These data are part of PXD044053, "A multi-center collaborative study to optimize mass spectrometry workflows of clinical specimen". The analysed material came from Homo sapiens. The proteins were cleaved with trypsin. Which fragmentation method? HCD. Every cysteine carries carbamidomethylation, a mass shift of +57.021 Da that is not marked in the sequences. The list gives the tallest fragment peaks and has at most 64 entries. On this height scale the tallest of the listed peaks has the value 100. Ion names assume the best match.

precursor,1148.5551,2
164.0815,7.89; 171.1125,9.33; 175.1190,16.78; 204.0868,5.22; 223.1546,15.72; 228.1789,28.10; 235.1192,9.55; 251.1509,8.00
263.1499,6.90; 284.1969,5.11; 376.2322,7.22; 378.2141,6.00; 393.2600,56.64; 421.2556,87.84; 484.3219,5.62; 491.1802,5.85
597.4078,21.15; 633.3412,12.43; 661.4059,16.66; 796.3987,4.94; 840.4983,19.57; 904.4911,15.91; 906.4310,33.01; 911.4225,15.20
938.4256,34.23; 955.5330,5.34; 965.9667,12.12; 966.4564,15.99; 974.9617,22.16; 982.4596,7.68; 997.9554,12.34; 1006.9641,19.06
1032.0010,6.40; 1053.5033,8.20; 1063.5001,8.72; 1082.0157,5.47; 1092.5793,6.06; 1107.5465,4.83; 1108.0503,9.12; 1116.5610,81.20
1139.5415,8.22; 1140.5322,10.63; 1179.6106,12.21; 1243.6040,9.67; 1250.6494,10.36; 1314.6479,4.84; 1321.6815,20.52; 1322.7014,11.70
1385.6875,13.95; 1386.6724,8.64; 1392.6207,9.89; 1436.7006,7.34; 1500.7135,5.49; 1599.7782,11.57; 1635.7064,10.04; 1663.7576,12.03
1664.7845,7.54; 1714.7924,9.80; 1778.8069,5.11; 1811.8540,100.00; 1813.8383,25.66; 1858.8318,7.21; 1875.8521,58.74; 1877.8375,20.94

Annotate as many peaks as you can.
171.1125 = b(2); 175.1190 = y(1); 223.1546 = internal IH-CO; 235.1192 = internal HP; 251.1509 = internal IH; 284.1969 = b(3); 393.2600 = a(4); 421.2556 = b(4); 484.3219 = y(4)-CH4SO; 491.1802 = internal PDYD; 597.4078 = y(5)-CH4SO; 633.3412 = b(6); 661.4059 = y(5); 796.3987 = b(7); 840.4983 = y(7)-CH4SO; 904.4911 = y(7); 906.4310 = y(16)-CH4SO^2+; 911.4225 = b(8); 938.4256 = y(16)^2+; 974.9617 = y(17)-CH4SO^2+; 982.4596 = b(9); 997.9554 = y(17)-H2O^2+; 1006.9641 = y(17)^2+; 1053.5033 = b(10); 1063.5001 = y(18)^2+; 1092.5793 = y(9)-CH4SO; 1116.5610 = precursor-CH4SO^2+; 1139.5415 = precursor-H2O^2+; 1140.5322 = b(11); 1179.6106 = y(10)-CH4SO; 1243.6040 = y(10); 1250.6494 = y(11)-CH4SO; 1314.6479 = y(11); 1321.6815 = y(12)-CH4SO; 1385.6875 = y(12); 1392.6207 = b(13); 1500.7135 = y(13); 1599.7782 = y(14)-CH4SO; 1635.7064 = b(15); 1663.7576 = y(14); 1714.7924 = y(15)-CH4SO; 1778.8069 = y(15); 1811.8540 = y(16)-CH4SO; 1858.8318 = y(16)-NH3; 1875.8521 = y(16)

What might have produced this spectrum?
AVIHPDYDAASHDQDIM(+15.99)LLR (confidence 99%)

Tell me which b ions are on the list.
b2, b3, b4, b6, b7, b8, b9, b10, b11, b13 and b15.

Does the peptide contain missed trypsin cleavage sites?
No site was missed.

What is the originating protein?
Kallikrein-6 (KLK6, Q92876), residues 92 to 111.